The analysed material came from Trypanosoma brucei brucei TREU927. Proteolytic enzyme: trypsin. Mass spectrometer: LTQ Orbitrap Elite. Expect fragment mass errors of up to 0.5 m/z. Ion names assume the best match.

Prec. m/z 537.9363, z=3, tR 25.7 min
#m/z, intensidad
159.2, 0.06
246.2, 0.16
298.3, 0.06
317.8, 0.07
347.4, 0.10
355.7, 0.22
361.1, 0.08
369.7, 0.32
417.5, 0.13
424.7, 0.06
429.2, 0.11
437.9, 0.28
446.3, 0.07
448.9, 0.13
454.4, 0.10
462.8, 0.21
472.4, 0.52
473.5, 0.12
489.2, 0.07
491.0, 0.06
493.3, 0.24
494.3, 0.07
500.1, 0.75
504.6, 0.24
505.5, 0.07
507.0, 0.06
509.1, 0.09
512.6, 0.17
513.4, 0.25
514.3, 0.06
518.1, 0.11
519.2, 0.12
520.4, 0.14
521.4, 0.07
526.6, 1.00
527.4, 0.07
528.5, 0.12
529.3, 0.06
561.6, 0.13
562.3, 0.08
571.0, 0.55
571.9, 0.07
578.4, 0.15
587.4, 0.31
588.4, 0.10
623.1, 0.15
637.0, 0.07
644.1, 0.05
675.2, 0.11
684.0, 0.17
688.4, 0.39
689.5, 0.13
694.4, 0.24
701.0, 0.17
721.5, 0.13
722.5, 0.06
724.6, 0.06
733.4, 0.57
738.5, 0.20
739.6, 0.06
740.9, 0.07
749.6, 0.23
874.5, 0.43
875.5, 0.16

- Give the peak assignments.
  - y12+++, 500.1
- b12++, 733.4
- b9++, 571.0
- y4, 472.4
- y7, 874.5
- y6, 688.4
- b6++, 369.7
- y5, 587.4
- y7++, 437.9
- b8++, 513.4
- y12++, 749.6
- b7++, 462.8
- b6, 738.5
- b11++, 684.0
- y11++, 701.0
- y7 iso1, 875.5
- y2, 246.2
- y10++, 623.1
- b5, 578.4
- y6 iso1, 689.5
- y4 iso1, 473.5
- y8++, 518.1
- y5 iso1, 588.4
- b6 iso1, 739.6
- Imm-W, 159.2

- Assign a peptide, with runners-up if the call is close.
  1) NPRPLC(cam)WTDPEVK	0.99

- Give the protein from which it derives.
  50S ribosomal protein L13, putative (Tb04.5E12.380, Q580D5), residues 170 to 182.

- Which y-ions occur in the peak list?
  y2, y4, y5, y6, y7, y8, y10, y11 and y12.